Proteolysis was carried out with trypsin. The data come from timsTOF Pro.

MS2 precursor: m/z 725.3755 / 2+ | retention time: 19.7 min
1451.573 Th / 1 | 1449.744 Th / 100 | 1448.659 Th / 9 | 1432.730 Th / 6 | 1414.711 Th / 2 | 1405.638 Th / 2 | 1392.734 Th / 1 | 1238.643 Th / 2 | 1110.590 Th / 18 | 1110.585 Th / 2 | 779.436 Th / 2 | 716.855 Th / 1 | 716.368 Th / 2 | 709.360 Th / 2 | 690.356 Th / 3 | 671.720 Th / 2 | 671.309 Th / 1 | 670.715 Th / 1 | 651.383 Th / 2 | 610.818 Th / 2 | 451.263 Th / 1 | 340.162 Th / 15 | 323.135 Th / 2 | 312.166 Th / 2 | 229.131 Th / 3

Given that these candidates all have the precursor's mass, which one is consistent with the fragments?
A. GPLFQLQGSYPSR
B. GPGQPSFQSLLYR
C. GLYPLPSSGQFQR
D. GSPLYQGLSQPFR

Answer: B

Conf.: almost certain
Explained peaks:
ion	m/z
y3	451.263
y5	651.383
y6	779.436
y9	1110.590
y10	1238.643
y12	1392.734
b4	340.162
b7	671.309
y10-H2O(2+)	610.818
b4-NH3	323.135
a4	312.166
prec-H2O(2+)	716.368
prec-NH3(2+)	716.855
prec	1449.744